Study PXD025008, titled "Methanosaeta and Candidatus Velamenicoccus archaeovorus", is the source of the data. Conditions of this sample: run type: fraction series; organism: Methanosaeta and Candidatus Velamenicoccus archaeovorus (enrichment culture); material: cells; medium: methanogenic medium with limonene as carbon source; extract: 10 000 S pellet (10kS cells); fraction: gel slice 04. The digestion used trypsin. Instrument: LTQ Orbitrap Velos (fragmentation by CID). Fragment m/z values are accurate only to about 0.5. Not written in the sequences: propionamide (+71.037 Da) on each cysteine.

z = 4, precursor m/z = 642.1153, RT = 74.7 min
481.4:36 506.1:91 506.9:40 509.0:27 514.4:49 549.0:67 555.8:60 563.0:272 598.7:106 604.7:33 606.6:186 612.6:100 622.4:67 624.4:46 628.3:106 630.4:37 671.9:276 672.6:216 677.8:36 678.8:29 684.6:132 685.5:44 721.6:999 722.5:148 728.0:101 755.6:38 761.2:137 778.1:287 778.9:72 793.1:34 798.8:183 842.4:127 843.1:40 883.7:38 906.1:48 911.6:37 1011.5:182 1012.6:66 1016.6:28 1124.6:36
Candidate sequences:
- TAIVEGLAQQIVMSNVPEVLIGKR [99%]
Elemental formula: C113H197N31O34S
Precursor mass error: -1.5 ppm
Explained intensity: 74%
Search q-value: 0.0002
Observed mass: 2564.432 Da
Annotated peaks:
481.4 36 n/a
506.1 91 y9²⁺
506.9 40 n/a
509.0 27 n/a
514.4 49 b5
549.0 67 n/a
555.8 60 n/a
563.0 272 y10²⁺ or b11²⁺
598.7 106 n/a
604.7 33 n/a
606.6 186 y11²⁺
612.6 100 b12²⁺
622.4 67 n/a
624.4 46 n/a
628.3 106 y17³⁺
630.4 37 n/a
671.9 276 y12²⁺
672.6 216 n/a
677.8 36 n/a
678.8 29 n/a
684.6 132 b7
685.5 44 n/a
721.6 999 y13²⁺ or b14²⁺
722.5 148 n/a
728.0 101 y20³⁺
755.6 38 b8
761.2 137 y21³⁺
778.1 287 y14²⁺
778.9 72 n/a
793.1 34 n/a
798.8 183 y22³⁺
842.4 127 y15²⁺
843.1 40 n/a
883.7 38 b9
906.1 48 y16²⁺
911.6 37 y8
1011.5 182 b10
1012.6 66 b10 M+1
1016.6 28 n/a
1124.6 36 n/a